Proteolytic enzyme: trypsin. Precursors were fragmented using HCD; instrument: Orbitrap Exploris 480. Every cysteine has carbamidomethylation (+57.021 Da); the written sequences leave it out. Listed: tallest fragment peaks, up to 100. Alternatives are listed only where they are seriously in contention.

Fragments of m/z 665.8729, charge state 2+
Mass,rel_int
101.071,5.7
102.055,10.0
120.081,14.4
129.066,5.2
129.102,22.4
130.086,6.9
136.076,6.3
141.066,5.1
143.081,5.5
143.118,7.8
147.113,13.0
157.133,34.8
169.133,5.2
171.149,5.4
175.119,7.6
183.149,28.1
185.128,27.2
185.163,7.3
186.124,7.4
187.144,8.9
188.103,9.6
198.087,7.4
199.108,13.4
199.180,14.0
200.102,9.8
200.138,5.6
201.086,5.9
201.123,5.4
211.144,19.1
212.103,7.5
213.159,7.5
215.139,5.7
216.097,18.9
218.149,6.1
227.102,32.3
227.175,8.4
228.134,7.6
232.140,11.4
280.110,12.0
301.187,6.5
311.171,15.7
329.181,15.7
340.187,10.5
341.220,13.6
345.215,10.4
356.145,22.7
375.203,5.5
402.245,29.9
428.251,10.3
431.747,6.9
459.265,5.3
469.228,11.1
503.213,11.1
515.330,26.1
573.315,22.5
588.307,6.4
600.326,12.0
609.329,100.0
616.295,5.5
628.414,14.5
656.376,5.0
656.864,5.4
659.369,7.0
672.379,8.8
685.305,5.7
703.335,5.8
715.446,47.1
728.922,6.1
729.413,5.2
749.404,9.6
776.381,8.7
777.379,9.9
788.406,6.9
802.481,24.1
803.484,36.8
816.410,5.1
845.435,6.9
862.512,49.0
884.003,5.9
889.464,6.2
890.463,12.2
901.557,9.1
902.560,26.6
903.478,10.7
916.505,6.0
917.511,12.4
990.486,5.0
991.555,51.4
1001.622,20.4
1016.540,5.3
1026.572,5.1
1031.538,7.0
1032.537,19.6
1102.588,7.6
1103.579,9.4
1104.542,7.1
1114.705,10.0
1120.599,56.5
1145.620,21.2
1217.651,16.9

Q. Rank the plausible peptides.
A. LPEEFSILGIGR [confident, 99%]

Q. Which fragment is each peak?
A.
175.119  y1
232.140  y2
402.245  y4
515.330  y5
628.414  y6
715.446  y7
862.512  y8
991.555  y9
1120.599  y10
1217.651  y11
609.329  y11++
211.144  b2
340.187  b3
469.228  b4
616.295  b5
703.335  b6
816.410  b7
1102.588  y10-H2O
1103.579  y10-NH3
600.326  y11-H2O++
183.149  a2
656.864  parent-H2O++
228.134  internal GIG
341.220  internal LGIG
356.145  internal PEE
503.213  internal PEEF
102.055  E immonium
120.081  F immonium